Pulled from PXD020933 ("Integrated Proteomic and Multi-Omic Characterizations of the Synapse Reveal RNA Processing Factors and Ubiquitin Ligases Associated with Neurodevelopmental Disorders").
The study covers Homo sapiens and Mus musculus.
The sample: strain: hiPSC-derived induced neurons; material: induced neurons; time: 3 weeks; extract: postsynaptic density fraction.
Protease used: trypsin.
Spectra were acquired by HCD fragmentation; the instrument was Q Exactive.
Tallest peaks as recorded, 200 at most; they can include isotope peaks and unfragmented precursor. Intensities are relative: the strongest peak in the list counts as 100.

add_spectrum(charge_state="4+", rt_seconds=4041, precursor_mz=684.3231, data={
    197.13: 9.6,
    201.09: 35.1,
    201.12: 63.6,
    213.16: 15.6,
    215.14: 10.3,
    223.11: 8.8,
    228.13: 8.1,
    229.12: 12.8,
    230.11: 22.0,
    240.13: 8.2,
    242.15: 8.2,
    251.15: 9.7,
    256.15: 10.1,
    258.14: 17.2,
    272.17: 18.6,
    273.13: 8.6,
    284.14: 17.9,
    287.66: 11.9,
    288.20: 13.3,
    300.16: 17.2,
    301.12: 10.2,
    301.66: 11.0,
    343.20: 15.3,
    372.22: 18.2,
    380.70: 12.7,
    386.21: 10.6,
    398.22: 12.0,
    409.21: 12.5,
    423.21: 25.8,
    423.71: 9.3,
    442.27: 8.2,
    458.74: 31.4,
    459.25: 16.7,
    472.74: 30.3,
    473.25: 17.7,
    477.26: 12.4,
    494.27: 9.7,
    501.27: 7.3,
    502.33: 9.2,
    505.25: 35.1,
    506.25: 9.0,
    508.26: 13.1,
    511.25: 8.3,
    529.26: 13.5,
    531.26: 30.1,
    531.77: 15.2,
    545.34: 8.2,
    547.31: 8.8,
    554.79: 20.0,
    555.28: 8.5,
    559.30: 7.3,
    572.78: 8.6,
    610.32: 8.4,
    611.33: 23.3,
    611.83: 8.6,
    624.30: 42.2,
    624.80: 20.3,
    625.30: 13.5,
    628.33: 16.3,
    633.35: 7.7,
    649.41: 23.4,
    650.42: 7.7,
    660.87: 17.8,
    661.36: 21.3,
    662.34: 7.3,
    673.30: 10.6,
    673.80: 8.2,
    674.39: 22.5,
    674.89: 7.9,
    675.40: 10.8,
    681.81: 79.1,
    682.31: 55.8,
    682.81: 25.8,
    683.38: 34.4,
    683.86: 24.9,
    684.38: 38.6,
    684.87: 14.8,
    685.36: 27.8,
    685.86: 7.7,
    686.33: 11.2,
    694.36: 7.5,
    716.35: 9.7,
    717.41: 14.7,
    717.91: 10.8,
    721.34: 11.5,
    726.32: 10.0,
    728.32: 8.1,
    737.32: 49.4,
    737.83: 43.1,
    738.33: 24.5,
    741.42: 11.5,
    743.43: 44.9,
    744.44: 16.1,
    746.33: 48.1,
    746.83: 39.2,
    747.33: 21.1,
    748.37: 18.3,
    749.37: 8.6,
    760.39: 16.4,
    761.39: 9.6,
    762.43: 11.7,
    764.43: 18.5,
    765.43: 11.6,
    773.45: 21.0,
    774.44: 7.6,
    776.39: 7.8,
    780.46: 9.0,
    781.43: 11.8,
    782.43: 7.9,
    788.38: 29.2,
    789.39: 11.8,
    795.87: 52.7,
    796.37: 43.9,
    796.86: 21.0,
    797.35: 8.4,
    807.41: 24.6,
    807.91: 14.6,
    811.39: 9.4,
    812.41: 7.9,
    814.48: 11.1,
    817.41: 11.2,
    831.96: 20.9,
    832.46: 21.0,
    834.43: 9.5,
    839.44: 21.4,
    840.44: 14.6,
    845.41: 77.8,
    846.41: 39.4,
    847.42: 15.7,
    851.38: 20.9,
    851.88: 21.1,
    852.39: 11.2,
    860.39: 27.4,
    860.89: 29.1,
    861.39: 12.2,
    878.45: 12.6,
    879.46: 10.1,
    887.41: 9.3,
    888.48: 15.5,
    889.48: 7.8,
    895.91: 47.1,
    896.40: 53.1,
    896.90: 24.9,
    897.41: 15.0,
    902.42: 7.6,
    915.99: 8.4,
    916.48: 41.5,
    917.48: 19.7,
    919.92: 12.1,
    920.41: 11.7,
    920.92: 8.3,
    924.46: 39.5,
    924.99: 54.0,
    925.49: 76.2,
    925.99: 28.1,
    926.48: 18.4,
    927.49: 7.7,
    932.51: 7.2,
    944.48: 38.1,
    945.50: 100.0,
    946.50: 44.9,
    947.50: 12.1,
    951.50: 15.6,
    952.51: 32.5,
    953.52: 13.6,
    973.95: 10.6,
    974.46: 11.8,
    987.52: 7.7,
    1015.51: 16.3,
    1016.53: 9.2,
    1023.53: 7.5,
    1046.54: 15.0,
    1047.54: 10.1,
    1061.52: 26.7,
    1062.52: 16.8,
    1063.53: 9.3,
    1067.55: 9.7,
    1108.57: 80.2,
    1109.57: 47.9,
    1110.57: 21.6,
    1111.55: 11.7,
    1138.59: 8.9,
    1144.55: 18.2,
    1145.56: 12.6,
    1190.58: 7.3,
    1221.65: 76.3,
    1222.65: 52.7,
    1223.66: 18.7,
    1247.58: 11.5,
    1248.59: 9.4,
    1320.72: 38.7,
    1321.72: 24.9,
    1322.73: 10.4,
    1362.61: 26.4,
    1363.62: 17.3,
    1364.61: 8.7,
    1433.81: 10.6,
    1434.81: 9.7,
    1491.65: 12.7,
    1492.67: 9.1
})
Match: GRQYPWGVAEVEN(deam)GEHC(cam)DFTILR
Estimated confidence: 0.99
PTMs: deamidation on N13 and carbamidomethylation on C17; Molecular formula: C120H176N34O38S; Error: +1.0 ppm; Bonds covered: 16 of 22; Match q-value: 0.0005; Observed mass: 2733.263 Da; Order taken from the database: G1-Y4, G14-E15, T20-I21, L22-R23
Annotation: 228.13 int. GVA; 288.20 y2; 300.16 int. VAE; 301.66 b5++; 423.21 b7++; 423.71 b7++ isotope; 472.74 b8++; 477.26 a4; 502.33 y4; 505.25 b4; 506.25 b4 isotope; 508.26 b9++; 531.26 y8++; 531.77 y8++ isotope; 572.78 b10++; 624.30 y10++; 624.80 y10++ isotope; 625.30 y10++ 2nd isotope; 649.41 y5; 681.81 y11++; 682.31 y11++ isotope; 682.81 y11++ 2nd isotope; 737.32 y12-H2O++; 737.83 y12-H2O++ isotope; 738.33 y12-H2O++ 2nd isotope; 746.33 y12++; 746.83 y12++ isotope; 747.33 y12++ 2nd isotope; 760.39 a6; 761.39 a6 isotope; 764.43 y6; 788.38 b6; 789.39 b6 isotope; 795.87 y13++; 796.37 y13++ isotope; 796.86 y13++ 2nd isotope; 817.41 a7; 845.41 b7; 846.41 b7 isotope; 847.42 b7 2nd isotope; 851.38 y14-H2O++; 851.88 y14-H2O++ isotope; 852.39 y14-H2O++ 2nd isotope; 860.39 y14++; 860.89 y14++ isotope; 861.39 y14++ 2nd isotope; 895.91 y15++; 896.40 y15++ isotope; 896.90 y15++ 2nd isotope; 897.41 y15++ 3rd isotope; 916.48 a8; 917.48 a8 isotope; 924.46 y7; 944.48 b8; 973.95 y17++; 974.46 y17++ isotope; 987.52 a9; 1015.51 b9; 1016.53 b9 isotope; 1061.52 y8; 1062.52 y8 isotope; 1063.53 y8 2nd isotope; 1144.55 b10; 1145.56 b10 isotope; 1247.58 y10; 1248.59 y10 isotope; 1362.61 y11; 1363.62 y11 isotope; 1491.65 y12